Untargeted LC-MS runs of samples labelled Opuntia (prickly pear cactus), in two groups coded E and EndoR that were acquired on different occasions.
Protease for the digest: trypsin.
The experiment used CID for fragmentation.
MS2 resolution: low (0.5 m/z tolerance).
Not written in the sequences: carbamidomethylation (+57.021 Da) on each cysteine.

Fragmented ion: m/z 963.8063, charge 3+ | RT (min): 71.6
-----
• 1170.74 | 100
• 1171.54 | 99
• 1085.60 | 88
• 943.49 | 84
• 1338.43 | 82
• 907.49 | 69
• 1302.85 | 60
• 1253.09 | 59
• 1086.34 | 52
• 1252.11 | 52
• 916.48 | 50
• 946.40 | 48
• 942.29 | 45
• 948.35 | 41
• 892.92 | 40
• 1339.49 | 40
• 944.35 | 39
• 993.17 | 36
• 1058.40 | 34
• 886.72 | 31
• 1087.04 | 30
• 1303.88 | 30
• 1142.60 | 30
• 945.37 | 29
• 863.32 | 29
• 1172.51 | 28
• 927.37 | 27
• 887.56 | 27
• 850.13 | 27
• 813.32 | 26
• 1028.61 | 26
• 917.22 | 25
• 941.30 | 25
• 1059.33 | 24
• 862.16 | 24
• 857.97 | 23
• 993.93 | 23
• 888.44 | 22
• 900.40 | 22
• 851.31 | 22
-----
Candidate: TLATYGINAVCTHLGCVVPWNTAENK, 90%
Modifications: only the fixed ones; Calculated mass: 2888.3949 Da; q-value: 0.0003; Residues whose order the peaks leave open: T1-L2, G6-I7, H13-V17, V18-P19, W20-K26
Assigned peaks:
813.32	y14^2
857.97	b16-H2O^2
862.16	y7
863.32	y15^2
916.48	b17^2
943.49	y16^2
993.17	y17^2
1028.61	y18^2
1058.40	y9
1059.33	y9 M+1
1085.60	y19^2
1170.74	y21^2
1252.11	y22^2
1302.85	y23^2
1338.43	y24^2